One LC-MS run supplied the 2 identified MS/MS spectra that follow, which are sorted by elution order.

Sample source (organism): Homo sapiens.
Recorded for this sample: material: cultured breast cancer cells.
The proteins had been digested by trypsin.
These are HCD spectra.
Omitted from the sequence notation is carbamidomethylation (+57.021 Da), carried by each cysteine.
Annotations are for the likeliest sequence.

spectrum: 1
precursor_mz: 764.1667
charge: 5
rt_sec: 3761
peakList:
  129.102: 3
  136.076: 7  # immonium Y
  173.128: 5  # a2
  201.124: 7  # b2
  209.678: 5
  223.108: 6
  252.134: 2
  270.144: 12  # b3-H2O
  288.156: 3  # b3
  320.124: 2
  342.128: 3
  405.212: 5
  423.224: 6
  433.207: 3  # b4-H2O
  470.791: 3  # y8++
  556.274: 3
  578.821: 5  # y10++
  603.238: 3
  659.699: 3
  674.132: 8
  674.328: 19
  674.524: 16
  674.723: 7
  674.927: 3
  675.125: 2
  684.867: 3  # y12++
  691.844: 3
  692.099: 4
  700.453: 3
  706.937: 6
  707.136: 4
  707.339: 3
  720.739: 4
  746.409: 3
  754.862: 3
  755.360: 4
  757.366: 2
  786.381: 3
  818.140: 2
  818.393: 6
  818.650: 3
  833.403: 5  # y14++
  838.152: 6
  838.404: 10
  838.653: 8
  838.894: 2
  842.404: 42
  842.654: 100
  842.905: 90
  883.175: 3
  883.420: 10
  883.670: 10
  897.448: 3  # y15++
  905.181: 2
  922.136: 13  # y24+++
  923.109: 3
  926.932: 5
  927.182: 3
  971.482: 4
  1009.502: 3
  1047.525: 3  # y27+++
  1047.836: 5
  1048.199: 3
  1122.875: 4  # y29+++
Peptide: ISSYPEDNFPDEEKASTIKHCPDSESRAPQILR
Match confidence: high, 90%

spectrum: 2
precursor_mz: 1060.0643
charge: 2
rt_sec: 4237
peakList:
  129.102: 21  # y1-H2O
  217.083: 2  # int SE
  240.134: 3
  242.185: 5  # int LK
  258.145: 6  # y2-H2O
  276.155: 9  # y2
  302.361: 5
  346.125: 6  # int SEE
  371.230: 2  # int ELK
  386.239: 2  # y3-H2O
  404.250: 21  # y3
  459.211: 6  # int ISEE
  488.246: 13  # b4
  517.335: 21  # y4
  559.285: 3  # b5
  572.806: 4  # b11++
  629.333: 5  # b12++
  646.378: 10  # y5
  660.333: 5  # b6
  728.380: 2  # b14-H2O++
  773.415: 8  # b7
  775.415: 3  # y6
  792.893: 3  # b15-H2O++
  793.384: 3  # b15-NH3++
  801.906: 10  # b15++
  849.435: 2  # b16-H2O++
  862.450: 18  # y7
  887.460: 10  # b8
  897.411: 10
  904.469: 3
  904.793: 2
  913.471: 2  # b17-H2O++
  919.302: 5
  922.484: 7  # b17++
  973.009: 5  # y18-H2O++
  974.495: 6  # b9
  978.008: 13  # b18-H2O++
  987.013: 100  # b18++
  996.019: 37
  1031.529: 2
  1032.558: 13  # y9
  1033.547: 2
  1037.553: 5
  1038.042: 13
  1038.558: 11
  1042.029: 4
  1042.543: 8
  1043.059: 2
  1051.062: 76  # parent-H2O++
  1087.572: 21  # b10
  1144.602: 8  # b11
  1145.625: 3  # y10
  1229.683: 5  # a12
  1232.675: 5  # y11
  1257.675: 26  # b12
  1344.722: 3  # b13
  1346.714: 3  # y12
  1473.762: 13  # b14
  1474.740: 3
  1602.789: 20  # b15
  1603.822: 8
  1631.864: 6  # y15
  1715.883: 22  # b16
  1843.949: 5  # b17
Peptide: RTTEATLNSLGISEELKEK
Match confidence: very high, 99%